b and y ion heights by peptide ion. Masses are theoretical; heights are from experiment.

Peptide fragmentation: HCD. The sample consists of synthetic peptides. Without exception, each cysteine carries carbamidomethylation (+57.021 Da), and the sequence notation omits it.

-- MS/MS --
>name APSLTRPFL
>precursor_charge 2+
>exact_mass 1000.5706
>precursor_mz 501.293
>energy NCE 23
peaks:
	{132.1019, 18} = y1
	{169.0972, 19} = b2
	{256.1292, 9} = b3
	{369.2133, 5} = b4
	{376.2231, 7} = y3
	{417.2476, 4} = y7^2
	{435.7452, 8} = b8^2
	{465.7740, 100} = y8^2
	{470.2609, 3} = b5
	{532.3242, 7} = y4
	{626.3621, 9} = b6
	{633.3719, 27} = y5
	{746.4559, 14} = y6
	{833.4880, 70} = y7
	{870.4832, 10} = b8
	{930.5407, 5} = y8

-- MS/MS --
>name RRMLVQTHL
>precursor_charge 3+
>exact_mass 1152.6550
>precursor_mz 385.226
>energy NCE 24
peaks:
	{132.1019, 15} = y1
	{157.1084, 2} = b2^2
	{222.6286, 1} = b3^2
	{249.6372, 1} = y4^2
	{269.1608, 10} = y2
	{279.1707, 1} = b4^2
	{299.1714, 1} = y5^2
	{313.2095, 1} = b2
	{328.7049, 2} = b5^2
	{392.7342, 13} = b6^2
	{443.2580, 62} = b7^2
	{499.2842, 1} = y8^2
	{511.7874, 100} = b8^2
	{597.3355, 2} = y5
	{710.4196, 1} = y6
	{784.4611, 1} = b6
	{841.4600, 1} = y7
	{885.5087, 1} = b7

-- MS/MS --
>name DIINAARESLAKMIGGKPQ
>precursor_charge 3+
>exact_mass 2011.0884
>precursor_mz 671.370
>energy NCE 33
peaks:
	{147.0764, 37} = y1
	{229.1183, 51} = b2
	{244.1292, 100} = y2
	{342.2024, 11} = b3
	{365.6995, 2} = y7^2
	{372.2242, 3} = y3
	{429.2456, 7} = y4
	{429.7469, 19} = y8^2
	{442.2352, 4} = b8^2
	{456.2453, 4} = b4
	{465.2655, 6} = y9^2
	{485.7513, 6} = b9^2
	{486.2671, 48} = y5
	{521.8075, 2} = y10^2
	{527.2824, 6} = b5
	{542.2933, 1} = b10^2
	{565.3235, 4} = y11^2
	{577.8118, 3} = b11^2
	{598.3195, 3} = b6
	{599.3511, 43} = y6
	{641.8593, 2} = b12^2
	{707.3796, 44} = b13^2
	{707.8954, 26} = y13^2
	{730.3916, 38} = y7
	{743.4139, 8} = y14^2
	{754.4206, 3} = b7
	{763.9216, 18} = b14^2
	{778.9325, 8} = y15^2
	{792.4323, 5} = b15^2
	{835.9540, 34} = y16^2
	{858.4866, 9} = y8
	{883.4632, 8} = b8
	{884.9905, 61} = b17^2
	{892.4960, 35} = y17^2
	{929.5237, 5} = y9
	{970.4952, 9} = b9
	{1083.5793, 17} = b10
	{1154.6165, 35} = b11
	{1282.7114, 6} = b12

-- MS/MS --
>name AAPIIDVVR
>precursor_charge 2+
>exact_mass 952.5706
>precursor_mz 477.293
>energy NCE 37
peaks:
	{143.0815, 5} = b2
	{175.1190, 12} = y1
	{240.1343, 2} = b3
	{274.1874, 2} = y2
	{301.1870, 1} = y5^2
	{353.2183, 1} = b4
	{357.7291, 1} = y6^2
	{373.2558, 26} = y3
	{406.2554, 10} = y7^2
	{488.2827, 27} = y4
	{601.3668, 100} = y5
	{714.4509, 39} = y6
	{811.5036, 19} = y7
	{882.5407, 1} = y8

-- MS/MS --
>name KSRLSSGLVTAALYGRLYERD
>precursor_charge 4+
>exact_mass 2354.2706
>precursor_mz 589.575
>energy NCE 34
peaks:
	{134.0448, 38} = y1
	{290.1459, 6} = y2
	{358.7061, 5} = b7^2
	{415.2481, 27} = b8^2
	{454.7329, 2} = y7^2
	{464.7823, 10} = b9^2
	{515.3062, 3} = b10^2
	{536.2645, 14} = y8^2
	{550.8248, 2} = b11^2
	{592.8066, 17} = y9^2
	{628.3251, 43} = y10^2
	{663.8437, 48} = y11^2
	{695.3359, 3} = y5
	{714.3675, 100} = y12^2
	{716.4050, 10} = b7
	{743.0659, 10} = y20^3
	{763.9017, 27} = y13^2
	{829.4890, 20} = b8
	{928.5574, 3} = b9

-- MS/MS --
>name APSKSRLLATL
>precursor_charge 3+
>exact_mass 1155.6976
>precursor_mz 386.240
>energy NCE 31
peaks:
	{132.1019, 98} = y1
	{169.0972, 30} = b2
	{233.1496, 23} = y2
	{256.1292, 6} = b3
	{314.1823, 20} = b6^2
	{370.7243, 19} = b7^2
	{427.2664, 100} = b8^2
	{462.7849, 27} = b9^2
	{513.3087, 9} = b10^2
	{627.3573, 5} = b6
	{686.4559, 11} = y6
	{740.4413, 9} = b7
	{773.4880, 7} = y7
	{853.5254, 24} = b8
	{924.5625, 18} = b9
	{988.6149, 6} = y9

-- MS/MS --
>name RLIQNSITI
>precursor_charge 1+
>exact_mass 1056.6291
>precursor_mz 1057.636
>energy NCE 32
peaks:
	{383.2765, 64} = b3
	{511.3351, 63} = b4
	{625.3780, 100} = b5
	{712.4100, 94} = b6
	{825.4941, 83} = b7
	{926.5418, 77} = b8

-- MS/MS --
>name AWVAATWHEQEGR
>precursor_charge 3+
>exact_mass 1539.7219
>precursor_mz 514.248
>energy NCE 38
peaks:
	{175.1190, 14} = y1
	{232.1404, 31} = y2
	{258.1237, 76} = b2
	{357.1921, 5} = b3
	{361.1830, 8} = y3
	{378.1752, 62} = y6^2
	{471.2148, 20} = y7^2
	{489.2416, 28} = y4
	{521.7387, 14} = y8^2
	{557.2573, 14} = y9^2
	{592.7758, 18} = y10^2
	{618.2842, 68} = y5
	{642.3100, 7} = y11^2
	{755.3431, 100} = y6
	{786.3933, 15} = b7
	{923.4523, 1} = b8
	{941.4224, 35} = y7
	{1042.4701, 19} = y8
	{1113.5072, 13} = y9
	{1184.5443, 5} = y10

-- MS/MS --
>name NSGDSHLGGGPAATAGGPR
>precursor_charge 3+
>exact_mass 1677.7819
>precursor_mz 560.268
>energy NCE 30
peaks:
	{175.1190, 8} = y1
	{202.0822, 31} = b2
	{272.1717, 4} = y2
	{279.6534, 10} = y6^2
	{329.1932, 11} = y3
	{374.1306, 3} = b4
	{386.2146, 89} = y4
	{399.2169, 22} = y9^2
	{441.6887, 5} = b10^2
	{457.2518, 83} = y5
	{490.2150, 10} = b11^2
	{525.7336, 17} = b12^2
	{558.2994, 100} = y6
	{561.2521, 59} = b13^2
	{609.8206, 6} = y14^2
	{611.7760, 3} = b14^2
	{629.3365, 69} = y7
	{653.3365, 15} = y15^2
	{700.3737, 30} = y8
	{710.8500, 10} = y16^2
	{739.3608, 69} = y17^2
	{768.3271, 7} = b8
	{782.8768, 43} = y18^2
	{797.4265, 13} = y9
	{854.4479, 4} = y10
	{882.3701, 32} = b10
	{911.4694, 7} = y11
	{968.4908, 37} = y12
	{1050.4600, 9} = b12
	{1081.5748, 9} = y13
	{1121.4971, 6} = b13

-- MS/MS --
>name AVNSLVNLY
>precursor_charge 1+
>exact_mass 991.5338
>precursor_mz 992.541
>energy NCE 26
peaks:
	{171.1128, 3} = b2
	{285.1557, 11} = b3
	{295.1652, 5} = y2
	{372.1878, 29} = b4
	{485.2718, 78} = b5
	{508.2766, 7} = y4
	{584.3402, 57} = b6
	{698.3832, 31} = b7
	{811.4672, 100} = b8

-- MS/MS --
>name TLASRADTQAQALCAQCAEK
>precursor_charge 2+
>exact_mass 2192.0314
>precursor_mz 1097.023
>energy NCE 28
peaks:
	{276.1554, 15} = y2
	{347.1925, 17} = y3
	{507.2232, 57} = y4
	{635.2817, 24} = y5
	{706.3188, 39} = y6
	{715.3734, 94} = b7
	{866.3495, 100} = y7
	{944.4796, 39} = b9
	{959.4489, 16} = b18^2
	{979.4336, 37} = y8
	{989.9571, 18} = y18^2
	{1015.5167, 22} = b10
	{1050.4707, 53} = y9
	{1143.5753, 72} = b11
	{1214.6124, 43} = b12
	{1327.6964, 94} = b13
	{1478.6726, 47} = y13

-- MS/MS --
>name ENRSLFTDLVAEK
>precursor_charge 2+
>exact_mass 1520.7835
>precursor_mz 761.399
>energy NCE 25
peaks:
	{147.1128, 35} = y1
	{276.1554, 33} = y2
	{347.1925, 72} = y3
	{400.1939, 10} = b3
	{446.2609, 17} = y4
	{482.2302, 14} = b8^2
	{487.2259, 2} = b4
	{538.7722, 31} = b9^2
	{559.3450, 53} = y5
	{588.3064, 21} = b10^2
	{600.3100, 7} = b5
	{623.8250, 12} = b11^2
	{639.8563, 3} = y11^2
	{674.3719, 6} = y6
	{688.3463, 8} = b12^2
	{696.8777, 100} = y12^2
	{747.3784, 10} = b6
	{775.4196, 11} = y7
	{848.4261, 6} = b7
	{922.4880, 6} = y8
	{963.4531, 75} = b8
	{1035.5721, 2} = y9
	{1076.5371, 41} = b9
	{1122.6041, 9} = y10
	{1175.6055, 58} = b10
	{1246.6426, 46} = b11
	{1375.6852, 36} = b12

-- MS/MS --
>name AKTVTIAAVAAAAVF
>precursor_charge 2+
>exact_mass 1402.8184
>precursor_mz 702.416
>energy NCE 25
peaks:
	{166.0863, 16} = y1
	{200.1394, 5} = b2
	{265.1547, 50} = y2
	{336.1918, 5} = y3
	{400.2554, 3} = b4
	{407.2289, 3} = y4
	{428.2686, 1} = b9^2
	{463.7871, 11} = b10^2
	{499.3057, 48} = b11^2
	{501.3031, 4} = b5
	{534.8242, 100} = b12^2
	{549.3031, 5} = y6
	{570.3428, 71} = b13^2
	{614.3872, 10} = b6
	{619.8770, 10} = b14^2
	{648.3715, 2} = y7
	{685.4243, 8} = b7
	{756.4614, 10} = b8
	{855.5298, 17} = b9
	{926.5670, 13} = b10
	{997.6041, 14} = b11
	{1068.6411, 22} = b12
	{1139.6783, 71} = b13
	{1238.7467, 4} = b14

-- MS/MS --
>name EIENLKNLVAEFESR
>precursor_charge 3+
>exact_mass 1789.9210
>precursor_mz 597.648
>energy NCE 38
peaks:
	{175.1190, 10} = y1
	{243.1339, 6} = b2
	{262.1510, 34} = y2
	{269.6346, 1} = y4^2
	{372.1765, 2} = b3
	{391.1936, 11} = y3
	{486.2195, 4} = b4
	{538.2620, 41} = y4
	{596.8196, 2} = y10^2
	{599.3035, 8} = b5
	{653.3617, 1} = y11^2
	{667.3046, 26} = y5
	{710.3832, 2} = y12^2
	{727.3985, 2} = b6
	{738.3417, 100} = y6
	{774.9045, 1} = y13^2
	{837.4101, 18} = y7
	{841.4414, 9} = b7
	{950.4942, 7} = y8
	{954.5255, 6} = b8
	{1053.5939, 1} = b9
	{1064.5371, 11} = y9
	{1192.6321, 2} = y10